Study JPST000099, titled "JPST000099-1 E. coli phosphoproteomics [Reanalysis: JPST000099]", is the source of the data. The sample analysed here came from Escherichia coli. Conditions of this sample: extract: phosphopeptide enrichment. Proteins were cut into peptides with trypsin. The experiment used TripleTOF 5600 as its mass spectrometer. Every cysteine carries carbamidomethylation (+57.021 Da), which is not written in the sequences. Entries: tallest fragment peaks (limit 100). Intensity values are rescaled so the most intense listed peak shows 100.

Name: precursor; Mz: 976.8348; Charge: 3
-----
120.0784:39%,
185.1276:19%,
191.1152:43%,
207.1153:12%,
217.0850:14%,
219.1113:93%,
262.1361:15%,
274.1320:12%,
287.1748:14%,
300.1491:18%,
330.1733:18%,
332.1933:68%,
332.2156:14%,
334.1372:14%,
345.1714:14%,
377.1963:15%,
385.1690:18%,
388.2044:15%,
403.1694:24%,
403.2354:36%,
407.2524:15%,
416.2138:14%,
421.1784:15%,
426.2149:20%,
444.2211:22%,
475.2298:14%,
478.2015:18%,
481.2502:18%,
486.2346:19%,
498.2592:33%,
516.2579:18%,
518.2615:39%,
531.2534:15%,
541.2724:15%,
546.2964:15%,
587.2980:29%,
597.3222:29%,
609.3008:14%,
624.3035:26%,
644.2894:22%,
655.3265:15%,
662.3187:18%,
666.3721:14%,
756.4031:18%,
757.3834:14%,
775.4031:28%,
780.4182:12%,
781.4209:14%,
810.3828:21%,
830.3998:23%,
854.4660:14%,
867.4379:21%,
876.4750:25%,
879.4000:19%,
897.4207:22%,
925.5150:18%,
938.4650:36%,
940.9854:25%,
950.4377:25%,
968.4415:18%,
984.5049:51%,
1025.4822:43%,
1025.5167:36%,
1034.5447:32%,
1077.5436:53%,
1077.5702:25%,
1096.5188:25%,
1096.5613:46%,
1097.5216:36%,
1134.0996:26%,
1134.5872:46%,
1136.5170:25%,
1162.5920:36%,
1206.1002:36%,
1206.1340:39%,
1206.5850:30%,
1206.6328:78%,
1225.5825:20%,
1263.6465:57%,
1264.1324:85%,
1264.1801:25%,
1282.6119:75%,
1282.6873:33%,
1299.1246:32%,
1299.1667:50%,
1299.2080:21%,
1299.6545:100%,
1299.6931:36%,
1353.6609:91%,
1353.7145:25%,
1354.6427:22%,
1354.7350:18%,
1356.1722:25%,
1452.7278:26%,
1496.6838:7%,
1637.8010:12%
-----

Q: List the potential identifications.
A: FAIADSGLSVSELVSVAWASASTFRGGDK 0.99

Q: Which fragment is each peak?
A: Imm-F 120.0784; a2 191.1152; b2 219.1113; y2 262.1361; b3 332.1933; b4 403.2354; b5 518.2615; b7 662.3187; b8-H2O 757.3834; b8 775.4031; y8 867.4379; y9 938.4650; y18++ 940.9854; y19++ 984.5049; y10 1025.5167; y21++ 1077.5436; y11 1096.5188; y22++ 1134.0996; y23++ 1162.5920; y24++ 1206.1002; y25++ 1263.6465; y12 1282.6119; y26++ 1299.1667; y13 1353.6609; y14 1452.7278

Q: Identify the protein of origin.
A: Catalase-peroxidase 1 (katG1, Q7A978), residues 455 to 483.

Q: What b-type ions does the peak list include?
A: b2, b3, b4, b5, b7 and b8.